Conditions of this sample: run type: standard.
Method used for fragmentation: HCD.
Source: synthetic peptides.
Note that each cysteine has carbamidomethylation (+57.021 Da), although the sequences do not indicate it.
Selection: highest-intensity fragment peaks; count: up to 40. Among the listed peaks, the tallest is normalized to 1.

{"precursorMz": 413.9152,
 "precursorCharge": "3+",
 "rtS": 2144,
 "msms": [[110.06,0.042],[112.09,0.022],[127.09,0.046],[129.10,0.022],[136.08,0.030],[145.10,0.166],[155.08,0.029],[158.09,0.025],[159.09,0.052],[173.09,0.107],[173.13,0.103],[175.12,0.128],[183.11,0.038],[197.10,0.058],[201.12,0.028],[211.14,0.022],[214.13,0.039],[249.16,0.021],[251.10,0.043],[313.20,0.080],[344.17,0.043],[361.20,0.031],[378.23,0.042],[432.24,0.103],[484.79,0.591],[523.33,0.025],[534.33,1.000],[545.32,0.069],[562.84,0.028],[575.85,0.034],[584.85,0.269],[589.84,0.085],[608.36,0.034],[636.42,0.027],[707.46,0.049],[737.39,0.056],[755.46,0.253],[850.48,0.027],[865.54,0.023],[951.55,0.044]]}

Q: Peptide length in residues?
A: Number of residues: 11.

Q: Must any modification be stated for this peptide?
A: No, there is none to report.

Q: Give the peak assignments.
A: 175.12: y1, 361.20: y2, 432.24: y3, 545.32: y4, 755.46: y6, 378.23: y6^2+, 484.79: y8^2+, 534.33: y9^2+, 584.85: y10^2+, 173.09: b2, 158.09: y1-17, 344.17: y2-17, 951.55: y8-17, 575.85: y10-18^2+, 155.08: b2-18, 145.10: a2, 173.13: int(TV-28), 183.11: int(TV-18), 201.12: int(TV), 211.14: int(PL), 214.13: int(GR), 313.20: int(VGR), 112.09: immonium R-17, 159.09: immonium W

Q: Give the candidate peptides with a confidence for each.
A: ATVGRPLIAWR (99%)

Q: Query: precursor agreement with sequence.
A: m/z (calc) = 413.9155; error = -0.8 ppm.

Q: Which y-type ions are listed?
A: y1, y2, y3, y4, y6, y8, y9 and y10.

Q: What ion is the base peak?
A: The ion y9^2+ accounts for m/z 534.33: the last 9 residues (VGRPLIAWR), charge 2+.